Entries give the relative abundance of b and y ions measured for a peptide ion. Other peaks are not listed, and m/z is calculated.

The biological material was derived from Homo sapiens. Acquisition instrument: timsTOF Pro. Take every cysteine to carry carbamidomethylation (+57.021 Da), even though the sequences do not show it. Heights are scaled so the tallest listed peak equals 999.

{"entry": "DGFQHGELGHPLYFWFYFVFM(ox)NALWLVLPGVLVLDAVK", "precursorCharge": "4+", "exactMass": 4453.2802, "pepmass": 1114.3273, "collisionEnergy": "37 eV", "mass_to_charge": [505.816, 562.358, 757.482, 771.306, 856.550, 1010.624, 1123.708, 1410.639], "abundance": [871, 571, 383, 541, 368, 165, 706, 999], "ion": ["y10^2", "y11^2", "y7", "b7", "y8", "y10", "y11", "b23^2"]}

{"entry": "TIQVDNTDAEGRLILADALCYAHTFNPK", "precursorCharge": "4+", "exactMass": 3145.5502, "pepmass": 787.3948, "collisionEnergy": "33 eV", "mass_to_charge": [215.139, 343.198, 358.208, 442.266, 489.246, 569.261, 606.325, 625.803, 718.835, 743.383, 754.354, 763.894, 810.896, 814.421, 867.438, 887.411, 977.484, 1130.581, 1137.515, 1353.153, 1413.697], "abundance": [591, 999, 344, 394, 403, 454, 440, 431, 793, 504, 353, 632, 495, 999, 270, 266, 348, 96, 367, 536, 367], "ion": ["b2", "b3", "y3", "b4", "y8^2", "y9^2", "y5", "y10^2", "y12^2", "y6", "y13^2", "b14^2", "y14^2", "y7", "y15^2", "b8", "y8", "y20^2", "y9", "y24^2", "b13"]}

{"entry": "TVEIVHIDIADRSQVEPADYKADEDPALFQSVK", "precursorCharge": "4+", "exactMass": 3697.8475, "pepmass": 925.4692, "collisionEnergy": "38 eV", "mass_to_charge": [246.181, 330.166, 333.213, 443.250, 461.272, 608.340, 679.377, 681.872, 721.424, 792.461, 805.907, 889.514, 903.473, 907.488, 1004.541, 1011.986, 1045.032, 1126.563, 1133.584, 1190.611, 1206.636, 1248.611, 1319.648], "abundance": [571, 556, 826, 601, 683, 646, 360, 999, 804, 579, 406, 676, 631, 90, 473, 623, 841, 623, 315, 451, 436, 338, 376], "ion": ["y2", "b3", "y3", "b4", "y4", "y5", "b6", "b12^2", "y6", "y7", "y14^2", "y8", "b16^2", "b8", "y9", "y18^2", "b19^2", "b20^2", "y10", "b21^2", "b11", "y11", "y12"]}

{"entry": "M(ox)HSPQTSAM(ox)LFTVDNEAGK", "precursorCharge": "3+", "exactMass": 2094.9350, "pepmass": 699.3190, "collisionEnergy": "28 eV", "mass_to_charge": [285.102, 349.650, 372.134, 404.214, 417.204, 428.685, 490.738, 502.202, 518.257, 547.280, 558.744, 597.245, 620.798, 632.278, 633.284, 656.316, 682.802, 698.293, 732.336, 732.352, 785.325, 833.400, 856.362, 911.393, 946.911, 980.468, 1003.397, 1093.552, 1116.481, 1398.657], "abundance": [203, 508, 182, 275, 495, 838, 432, 779, 300, 538, 999, 309, 313, 220, 817, 660, 207, 140, 834, 258, 470, 390, 648, 144, 38, 461, 182, 351, 207, 140], "ion": ["b2", "b6^2", "b3", "y4", "y8^2", "b8^2", "y9^2", "b9^2", "y5", "y10^2", "b10^2", "b5", "y11^2", "b11^2", "y6", "y12^2", "b12^2", "b6", "b13^2", "y7", "b7", "y8", "b8", "b16^2", "b17^2", "y9", "b9", "y10", "b10", "y13"]}

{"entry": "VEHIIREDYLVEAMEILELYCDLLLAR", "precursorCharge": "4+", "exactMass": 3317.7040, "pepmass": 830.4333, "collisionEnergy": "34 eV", "mass_to_charge": [246.156, 359.240, 430.737, 472.324, 512.268, 568.810, 585.408, 592.345, 634.835, 684.370, 689.874, 700.435, 748.891, 784.409, 849.930, 860.466, 914.451, 970.993, 976.497, 992.516, 1023.529, 1027.535, 1092.056, 1136.613, 1155.579, 1265.656, 1268.663, 1567.812], "abundance": [494, 516, 516, 771, 685, 999, 510, 473, 351, 255, 473, 765, 425, 526, 473, 919, 824, 611, 234, 367, 441, 558, 606, 340, 393, 276, 489, 213], "ion": ["y2", "y3", "y7^2", "y4", "y8^2", "y9^2", "y5", "b5", "b10^2", "b11^2", "y11^2", "y6", "b12^2", "b13^2", "b14^2", "y7", "b15^2", "b16^2", "y16^2", "b8", "y8", "b17^2", "b18^2", "y9", "b9", "y10", "b10", "b13"]}